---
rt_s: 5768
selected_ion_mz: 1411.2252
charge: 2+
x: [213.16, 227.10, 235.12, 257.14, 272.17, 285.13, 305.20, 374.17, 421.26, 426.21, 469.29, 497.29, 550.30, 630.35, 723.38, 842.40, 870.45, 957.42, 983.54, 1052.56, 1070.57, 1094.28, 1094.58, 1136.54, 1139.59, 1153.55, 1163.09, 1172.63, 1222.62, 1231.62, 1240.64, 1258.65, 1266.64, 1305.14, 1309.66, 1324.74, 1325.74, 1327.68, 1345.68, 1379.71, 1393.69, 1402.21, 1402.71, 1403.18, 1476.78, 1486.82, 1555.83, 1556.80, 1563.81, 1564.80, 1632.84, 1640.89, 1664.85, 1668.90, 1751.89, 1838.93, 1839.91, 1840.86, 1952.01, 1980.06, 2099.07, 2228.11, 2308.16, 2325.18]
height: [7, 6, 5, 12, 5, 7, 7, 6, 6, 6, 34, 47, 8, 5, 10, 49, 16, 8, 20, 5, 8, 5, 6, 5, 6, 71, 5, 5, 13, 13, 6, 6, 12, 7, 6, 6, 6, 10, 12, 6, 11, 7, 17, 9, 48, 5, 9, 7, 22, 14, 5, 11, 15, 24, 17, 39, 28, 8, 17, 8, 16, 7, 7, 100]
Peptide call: VIFHPEFLSSTSPLLPVDYEEFVR, probability 99%
Modifications: none
Precursor error: -0.6 ppm
Intensity explained: 83%
Cleavages seen: 18 of 23
Protein's organism: Homo sapiens
Observed mass: 2820.436 Da
Residues the ladder does not order: V1-I2, P16-V17, Y19-E20, F22-R24
Interpreted peaks: b2 = 213.16, int(PE) = 227.10, int(HP) = 235.12, int(FH-CO) = 257.14, int(FH) = 285.13, int(PEF) = 374.17, y3 = 421.26, a4 = 469.29, b4 = 497.29, y4 = 550.30, b6 = 723.38, y6 = 842.40, b7 = 870.45, y7 = 957.42, b8 = 983.54, b9-H2O = 1052.56, b9 = 1070.57, y9-NH3 = 1136.54, b10-H2O = 1139.59, y9 = 1153.55, y20^2+ = 1163.09, y21-H2O^2+ = 1222.62, y21^2+ = 1231.62, b11-H2O = 1240.64, b11 = 1258.65, y10 = 1266.64, y22^2+ = 1305.14, b12-H2O = 1327.68, b12 = 1345.68, y11 = 1379.71, p-H2O^2+ = 1402.21, p-NH3^2+ = 1402.71, y12 = 1476.78, b14 = 1555.83, y13 = 1563.81, y14 = 1664.85, b15 = 1668.90, y15 = 1751.89, y16 = 1838.93, y17 = 1952.01, b18 = 1980.06, y18 = 2099.07, y19 = 2228.11, y20-NH3 = 2308.16, y20 = 2325.18

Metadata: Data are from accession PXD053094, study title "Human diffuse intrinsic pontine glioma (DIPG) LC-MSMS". The sample was prepared from Homo sapiens. The sample: material: anti-Flag immunoprecipitate from whole-cell lysate; extract: Flag affinity pull-down, SDS-PAGE gel bands. Cleavage enzyme: trypsin. Instrument: Q Exactive HF (fragmentation by HCD).